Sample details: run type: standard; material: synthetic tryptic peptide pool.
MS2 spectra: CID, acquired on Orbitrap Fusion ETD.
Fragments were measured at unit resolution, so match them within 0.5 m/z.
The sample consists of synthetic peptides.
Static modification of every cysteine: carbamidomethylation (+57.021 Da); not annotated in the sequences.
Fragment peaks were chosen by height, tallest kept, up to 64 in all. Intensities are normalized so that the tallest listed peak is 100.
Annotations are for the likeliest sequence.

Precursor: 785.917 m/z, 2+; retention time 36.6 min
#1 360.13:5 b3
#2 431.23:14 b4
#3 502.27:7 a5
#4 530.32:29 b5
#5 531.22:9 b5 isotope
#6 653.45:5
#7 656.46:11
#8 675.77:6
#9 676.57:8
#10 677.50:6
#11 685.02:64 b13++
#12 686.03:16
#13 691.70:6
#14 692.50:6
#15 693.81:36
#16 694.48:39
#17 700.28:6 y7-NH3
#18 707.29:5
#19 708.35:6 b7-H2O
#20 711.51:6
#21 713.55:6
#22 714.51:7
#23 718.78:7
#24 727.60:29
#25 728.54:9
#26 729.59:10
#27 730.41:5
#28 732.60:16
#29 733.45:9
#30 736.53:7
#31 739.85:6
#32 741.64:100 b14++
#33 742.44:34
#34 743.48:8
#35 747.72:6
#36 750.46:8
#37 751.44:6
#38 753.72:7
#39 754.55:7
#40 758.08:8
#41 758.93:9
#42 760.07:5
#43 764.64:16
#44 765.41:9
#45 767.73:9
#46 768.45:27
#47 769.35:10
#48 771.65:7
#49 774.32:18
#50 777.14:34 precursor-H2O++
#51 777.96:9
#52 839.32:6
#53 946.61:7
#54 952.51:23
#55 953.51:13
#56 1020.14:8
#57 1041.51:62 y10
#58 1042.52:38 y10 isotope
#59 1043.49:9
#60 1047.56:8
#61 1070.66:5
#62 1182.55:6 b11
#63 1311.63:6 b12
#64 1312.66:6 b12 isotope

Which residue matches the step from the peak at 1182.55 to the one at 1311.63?
Subtraction gives 129.08, which matches the residue mass of glutamate (E) (129.04).

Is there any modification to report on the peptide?
Modifications to report: none.

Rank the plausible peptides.
MEVAVPVKQEAEGLA (good)

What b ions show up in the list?
b3, b4, b5, b11, b12, b13 and b14.

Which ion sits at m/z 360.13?
The ion at m/z 360.13 is b3, corresponding to the first 3 residues (MEV), charge 1+.

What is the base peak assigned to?
Identity of m/z 741.64: b14++ - the first 14 residues (MEVAVPVKQEAEGL), charge 2+.